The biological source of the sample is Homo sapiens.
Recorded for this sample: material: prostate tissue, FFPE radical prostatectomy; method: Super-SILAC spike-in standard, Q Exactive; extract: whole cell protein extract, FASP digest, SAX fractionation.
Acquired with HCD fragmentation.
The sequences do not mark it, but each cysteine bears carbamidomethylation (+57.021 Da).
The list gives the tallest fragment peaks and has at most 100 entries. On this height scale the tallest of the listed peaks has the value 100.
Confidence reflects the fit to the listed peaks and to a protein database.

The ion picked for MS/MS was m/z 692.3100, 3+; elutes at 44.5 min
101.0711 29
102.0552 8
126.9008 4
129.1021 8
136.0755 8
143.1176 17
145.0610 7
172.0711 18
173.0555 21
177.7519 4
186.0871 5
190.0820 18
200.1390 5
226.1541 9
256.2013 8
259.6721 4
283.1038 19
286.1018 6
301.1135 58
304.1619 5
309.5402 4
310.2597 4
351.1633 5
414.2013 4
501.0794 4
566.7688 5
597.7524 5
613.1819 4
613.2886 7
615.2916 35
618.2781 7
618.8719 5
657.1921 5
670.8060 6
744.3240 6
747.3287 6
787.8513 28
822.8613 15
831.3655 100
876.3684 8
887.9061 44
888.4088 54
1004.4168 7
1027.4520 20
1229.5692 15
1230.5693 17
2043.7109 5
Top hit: N(deam)GQISSEEPKQEEEREQG [95%]
Molecular formula: C82H131N25O38
Precursor error: -0.2 ppm
From protein: Caldesmon (CALD1, Q05682)
Taxon: Homo sapiens
Neutral mass: 2073.908 Da
Fragment ions:
101.07  immonium Q
102.06  immonium E
145.06  a2
173.06  b2
186.09  y2-H2O
226.15  int. PK
283.10  b3-H2O
301.11  b3
414.20  b4
566.77  y9^2+
615.29  y10^2+
618.28  y5
670.81  y11-H2O^2+
744.32  y12^2+
747.33  y6
787.85  y13^2+
822.86  y14-NH3^2+
831.37  y14^2+
876.37  y7
887.91  y15^2+
888.41  y15^2+ isotope
1004.42  y8
1229.57  y10
1230.57  y10 isotope